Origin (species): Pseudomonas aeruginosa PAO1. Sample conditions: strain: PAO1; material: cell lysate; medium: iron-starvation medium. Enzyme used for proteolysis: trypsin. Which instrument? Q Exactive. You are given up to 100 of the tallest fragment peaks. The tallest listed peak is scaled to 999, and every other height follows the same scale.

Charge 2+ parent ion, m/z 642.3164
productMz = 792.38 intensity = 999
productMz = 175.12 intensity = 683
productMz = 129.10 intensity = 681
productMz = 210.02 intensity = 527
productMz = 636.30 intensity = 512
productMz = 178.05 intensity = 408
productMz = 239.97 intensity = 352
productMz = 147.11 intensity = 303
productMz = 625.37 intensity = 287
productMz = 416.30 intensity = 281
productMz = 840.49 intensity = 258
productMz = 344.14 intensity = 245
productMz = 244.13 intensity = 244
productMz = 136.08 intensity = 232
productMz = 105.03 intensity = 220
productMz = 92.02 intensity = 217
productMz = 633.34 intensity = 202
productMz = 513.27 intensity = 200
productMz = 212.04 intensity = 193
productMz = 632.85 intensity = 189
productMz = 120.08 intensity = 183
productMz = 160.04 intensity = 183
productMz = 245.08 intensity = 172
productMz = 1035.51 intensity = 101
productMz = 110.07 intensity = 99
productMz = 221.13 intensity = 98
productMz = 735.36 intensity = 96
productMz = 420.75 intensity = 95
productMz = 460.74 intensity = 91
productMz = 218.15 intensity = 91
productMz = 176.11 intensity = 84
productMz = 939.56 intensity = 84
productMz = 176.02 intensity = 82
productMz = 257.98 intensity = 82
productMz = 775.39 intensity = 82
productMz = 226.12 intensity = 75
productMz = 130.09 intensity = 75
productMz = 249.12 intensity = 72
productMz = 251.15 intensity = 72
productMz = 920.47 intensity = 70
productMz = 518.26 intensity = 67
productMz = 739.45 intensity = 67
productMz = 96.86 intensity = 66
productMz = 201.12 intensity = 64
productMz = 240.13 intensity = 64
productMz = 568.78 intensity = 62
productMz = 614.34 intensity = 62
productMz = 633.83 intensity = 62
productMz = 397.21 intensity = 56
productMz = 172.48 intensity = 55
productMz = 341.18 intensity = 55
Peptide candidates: {"FTDKGVGMLC[Carbamidomethyl]R": "near certain"}
Formula: C54H90N16O16S2 | Theoretical neutral mass: 1282.6162 Da | Precursor mass error: +1.6 ppm | Share of listed intensity explained: 30% | Protein: Putrescine--pyruvate aminotransferase (spuC, Q9I6J2) | Position in protein: 396-406 | Precursor neutral mass: 1282.618 Da | Order taken from the database: G7-C10
Assigned peaks:
120.08  immonium F
175.12  y1
221.13  a2
249.12  b2
460.74  y8^2+
518.26  y9^2+
568.78  y10^2+
636.30  y5
735.36  y6
792.38  y7
1035.51  y9
Further peaks fit a co-eluting peptide: EDVVTHLGTIAK, 2+, precursor 641.85. Ions: y1 147.11, y2 218.15, b2 245.08, b3 344.14, y7 739.45, y8 840.49, y9 939.56